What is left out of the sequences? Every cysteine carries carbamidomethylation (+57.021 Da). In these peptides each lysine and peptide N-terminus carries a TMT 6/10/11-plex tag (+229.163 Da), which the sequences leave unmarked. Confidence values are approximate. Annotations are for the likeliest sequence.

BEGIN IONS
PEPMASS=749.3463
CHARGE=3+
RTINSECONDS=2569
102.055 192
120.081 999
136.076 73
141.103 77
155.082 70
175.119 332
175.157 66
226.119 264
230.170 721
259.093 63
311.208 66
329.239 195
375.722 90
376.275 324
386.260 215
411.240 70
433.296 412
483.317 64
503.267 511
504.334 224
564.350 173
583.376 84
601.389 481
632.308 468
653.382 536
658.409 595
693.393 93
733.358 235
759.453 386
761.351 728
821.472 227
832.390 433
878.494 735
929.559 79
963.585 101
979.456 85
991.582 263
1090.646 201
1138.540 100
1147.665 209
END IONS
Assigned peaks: 102.055 [immonium E], 120.081 [immonium F], 136.076 [immonium Y], 175.119 [y1], 230.170 [intact tag], 503.267 [b3], 564.350 [y4], 632.308 [b4], 693.393 [y5], 733.358 [a5], 761.351 [b5], 832.390 [b6], 979.456 [b7], 1138.540 [y9]
Assignment: SADEEAFEDNSEEYIIR
Reliability: secure
Competing matches: none close
Modified residues: only the fixed ones
Calculated mass: 2245.0225 Da
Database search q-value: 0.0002
Taxon: Danio rerio

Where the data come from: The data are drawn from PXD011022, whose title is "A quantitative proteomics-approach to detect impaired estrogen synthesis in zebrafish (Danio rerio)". The sample material stems from Danio rerio. Sample conditions: material: testis; time: 21 days exposure. The sample was digested using trypsin. The mass spectrometer used for acquisition was Q Exactive.